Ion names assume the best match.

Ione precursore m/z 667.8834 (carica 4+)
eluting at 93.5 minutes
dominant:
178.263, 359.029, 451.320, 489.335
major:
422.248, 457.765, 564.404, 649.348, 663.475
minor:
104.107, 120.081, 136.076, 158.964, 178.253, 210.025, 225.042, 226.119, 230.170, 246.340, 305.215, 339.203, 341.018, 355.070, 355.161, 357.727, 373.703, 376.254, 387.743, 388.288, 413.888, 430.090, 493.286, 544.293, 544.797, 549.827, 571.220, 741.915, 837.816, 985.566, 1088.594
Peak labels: 305.215 (intact tag), 339.203 (int LPQ), 355.161 (int PQE), 376.254 (b1), 451.320 (y1), 489.335 (b2), 564.404 (y2), 663.475 (y3), 985.566 (b7)
Interpretation: (+304.21)-ALPQEAAIETTAISSSMVIK(+304.21), 90%
Calculated mass: 2667.5014 Da
Matched intensity: 33%
Cleavages seen: 6 of 19
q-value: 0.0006
Source protein: Titin (Ttn, A2ASS6)
Location: 18353-18372
Protein's organism: Mus musculus
Neutral mass: 2667.504 Da
Residues the ladder does not order: P3-A7, I8-M17

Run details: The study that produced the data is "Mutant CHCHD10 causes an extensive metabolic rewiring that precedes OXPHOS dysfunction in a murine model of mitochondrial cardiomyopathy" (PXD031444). The sample is from Mus musculus. Digest: trypsin. Acquisition: HCD on Orbitrap Fusion Lumos.